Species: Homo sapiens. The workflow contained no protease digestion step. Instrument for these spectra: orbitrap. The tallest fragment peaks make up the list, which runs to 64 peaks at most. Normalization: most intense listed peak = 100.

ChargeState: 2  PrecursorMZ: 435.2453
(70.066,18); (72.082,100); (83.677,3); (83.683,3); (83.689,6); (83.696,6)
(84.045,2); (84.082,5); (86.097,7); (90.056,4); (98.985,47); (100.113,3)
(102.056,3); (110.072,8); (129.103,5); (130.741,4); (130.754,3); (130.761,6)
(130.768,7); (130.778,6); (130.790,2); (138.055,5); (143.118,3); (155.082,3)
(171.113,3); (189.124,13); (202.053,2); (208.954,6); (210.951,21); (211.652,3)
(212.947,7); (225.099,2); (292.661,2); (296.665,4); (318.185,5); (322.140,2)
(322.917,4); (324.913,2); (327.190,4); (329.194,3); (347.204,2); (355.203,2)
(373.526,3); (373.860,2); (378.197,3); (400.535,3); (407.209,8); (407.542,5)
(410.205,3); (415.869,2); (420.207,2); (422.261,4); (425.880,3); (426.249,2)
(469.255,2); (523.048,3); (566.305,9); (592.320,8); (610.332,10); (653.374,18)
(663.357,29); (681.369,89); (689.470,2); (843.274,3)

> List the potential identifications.
1. TRAPPSAVA | confident, 99%

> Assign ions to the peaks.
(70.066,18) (immonium P); (72.082,100) (immonium V); (83.677,3) (n/a); (83.683,3) (n/a); (83.689,6) (n/a); (83.696,6) (n/a)
(84.045,2) (n/a); (84.082,5) (n/a); (86.097,7) (n/a); (90.056,4) (y1); (98.985,47) (n/a); (100.113,3) (n/a)
(102.056,3) (n/a); (110.072,8) (n/a); (129.103,5) (n/a); (130.741,4) (n/a); (130.754,3) (n/a); (130.761,6) (n/a)
(130.768,7) (n/a); (130.778,6) (n/a); (130.790,2) (n/a); (138.055,5) (n/a); (143.118,3) (n/a); (155.082,3) (n/a)
(171.113,3) (y2-18); (189.124,13) (y2); (202.053,2) (n/a); (208.954,6) (n/a); (210.951,21) (n/a); (211.652,3) (n/a)
(212.947,7) (n/a); (225.099,2) (n/a); (292.661,2) (n/a); (296.665,4) (b6-18^2); (318.185,5) (n/a); (322.140,2) (n/a)
(322.917,4) (n/a); (324.913,2) (n/a); (327.190,4) (n/a); (329.194,3) (b3); (347.204,2) (n/a); (355.203,2) (n/a)
(373.526,3) (n/a); (373.860,2) (n/a); (378.197,3) (n/a); (400.535,3) (n/a); (407.209,8) (n/a); (407.542,5) (n/a)
(410.205,3) (n/a); (415.869,2) (n/a); (420.207,2) (n/a); (422.261,4) (n/a); (425.880,3) (n/a); (426.249,2) (b4)
(469.255,2) (n/a); (523.048,3) (n/a); (566.305,9) (n/a); (592.320,8) (b6-18); (610.332,10) (b6); (653.374,18) (a7)
(663.357,29) (b7-18); (681.369,89) (b7); (689.470,2) (n/a); (843.274,3) (n/a)

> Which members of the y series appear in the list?
y1 and y2.

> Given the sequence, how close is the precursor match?
Calculated m/z 435.2456 implies an error of -0.7 ppm.

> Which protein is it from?
Protein preY, mitochondrial (PYURF, Q96I23), residues 16 to 24.

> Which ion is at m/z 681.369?
The annotation at m/z 681.369 is b7, which stands for the first 7 residues (TRAPPSA), charge 1+.